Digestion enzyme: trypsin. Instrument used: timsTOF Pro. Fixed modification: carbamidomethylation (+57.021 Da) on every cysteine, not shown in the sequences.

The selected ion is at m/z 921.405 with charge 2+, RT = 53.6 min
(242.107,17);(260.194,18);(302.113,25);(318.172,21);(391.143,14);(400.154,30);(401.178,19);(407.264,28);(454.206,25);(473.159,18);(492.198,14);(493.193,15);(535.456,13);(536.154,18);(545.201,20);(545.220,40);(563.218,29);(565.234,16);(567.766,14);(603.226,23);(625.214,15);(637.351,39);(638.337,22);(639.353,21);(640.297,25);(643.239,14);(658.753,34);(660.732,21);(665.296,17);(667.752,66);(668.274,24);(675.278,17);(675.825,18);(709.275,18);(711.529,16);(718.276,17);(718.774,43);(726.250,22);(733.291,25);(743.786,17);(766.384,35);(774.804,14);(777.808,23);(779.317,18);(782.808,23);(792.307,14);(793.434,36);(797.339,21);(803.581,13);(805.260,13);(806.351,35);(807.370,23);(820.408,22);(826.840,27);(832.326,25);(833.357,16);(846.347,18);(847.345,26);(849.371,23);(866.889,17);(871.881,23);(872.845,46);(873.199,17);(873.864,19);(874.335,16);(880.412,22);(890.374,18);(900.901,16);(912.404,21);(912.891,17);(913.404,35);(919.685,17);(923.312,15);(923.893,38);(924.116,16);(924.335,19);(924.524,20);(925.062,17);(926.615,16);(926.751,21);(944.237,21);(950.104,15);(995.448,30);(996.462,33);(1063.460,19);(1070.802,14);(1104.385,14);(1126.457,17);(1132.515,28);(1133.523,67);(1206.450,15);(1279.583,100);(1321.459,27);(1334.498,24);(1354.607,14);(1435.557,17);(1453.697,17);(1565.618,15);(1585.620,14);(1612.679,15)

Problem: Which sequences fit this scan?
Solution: VMCTAFHDNEETFLK, probability 99%

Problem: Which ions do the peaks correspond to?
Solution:
y2: 260.19
y3: 407.26
y5: 637.35
y6: 766.38
y8: 995.45
y9: 1132.52
y10: 1279.58
y10^2: 640.30
y11^2: 675.83
y13^2: 806.35
y14^2: 871.88
b3: 391.14
b4: 492.20
b5: 563.22
b7: 847.35
b10^2: 603.23
b11: 1334.50
b11^2: 667.75
b12: 1435.56
b12^2: 718.28
y13-H2O^2: 797.34
b5-H2O: 545.22
b11-H2O^2: 658.75
b12-H2O^2: 709.28
b13-NH3: 1565.62
b13-H2O^2: 782.81
precursor-H2O^2: 912.40
precursor-NH3^2: 912.89

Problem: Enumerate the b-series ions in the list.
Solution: b3, b4, b5, b7, b10, b11 and b12.

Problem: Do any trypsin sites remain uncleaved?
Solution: It has none.